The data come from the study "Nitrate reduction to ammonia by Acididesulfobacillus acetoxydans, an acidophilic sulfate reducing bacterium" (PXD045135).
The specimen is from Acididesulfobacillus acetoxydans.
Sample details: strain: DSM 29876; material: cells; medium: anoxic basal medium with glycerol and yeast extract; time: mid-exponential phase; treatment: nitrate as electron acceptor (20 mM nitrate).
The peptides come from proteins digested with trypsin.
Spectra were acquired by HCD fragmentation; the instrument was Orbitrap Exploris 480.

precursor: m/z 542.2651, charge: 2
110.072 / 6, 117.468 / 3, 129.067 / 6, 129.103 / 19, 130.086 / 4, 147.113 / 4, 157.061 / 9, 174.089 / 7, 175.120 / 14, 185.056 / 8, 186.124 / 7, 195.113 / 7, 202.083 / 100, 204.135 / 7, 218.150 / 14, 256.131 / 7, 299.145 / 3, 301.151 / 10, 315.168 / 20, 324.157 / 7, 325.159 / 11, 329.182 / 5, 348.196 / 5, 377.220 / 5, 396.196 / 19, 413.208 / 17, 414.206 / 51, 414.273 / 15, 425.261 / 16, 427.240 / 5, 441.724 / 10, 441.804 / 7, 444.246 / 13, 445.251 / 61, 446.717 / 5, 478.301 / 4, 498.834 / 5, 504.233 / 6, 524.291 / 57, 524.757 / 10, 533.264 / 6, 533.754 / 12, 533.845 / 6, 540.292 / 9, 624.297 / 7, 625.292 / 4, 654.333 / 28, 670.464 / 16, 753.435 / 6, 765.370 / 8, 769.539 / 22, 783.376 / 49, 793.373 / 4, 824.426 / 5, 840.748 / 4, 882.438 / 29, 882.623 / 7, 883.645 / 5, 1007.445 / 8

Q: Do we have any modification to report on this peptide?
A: None to report.

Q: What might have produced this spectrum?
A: SNVENDHIR (firm, 99%)

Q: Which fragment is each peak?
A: [(110.07, "immonium H"), (174.09, "a2"), (175.12, "y1"), (185.06, "b2-NH3"), (202.08, "b2"), (301.15, "b3"), (425.26, "y3"), (441.72, "y7^2"), (533.26, "precursor-H2O^2"), (533.75, "precursor-NH3^2"), (540.29, "y4"), (654.33, "y5"), (765.37, "y6-H2O"), (783.38, "y6"), (882.44, "y7")]

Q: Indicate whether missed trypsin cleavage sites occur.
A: No missed sites.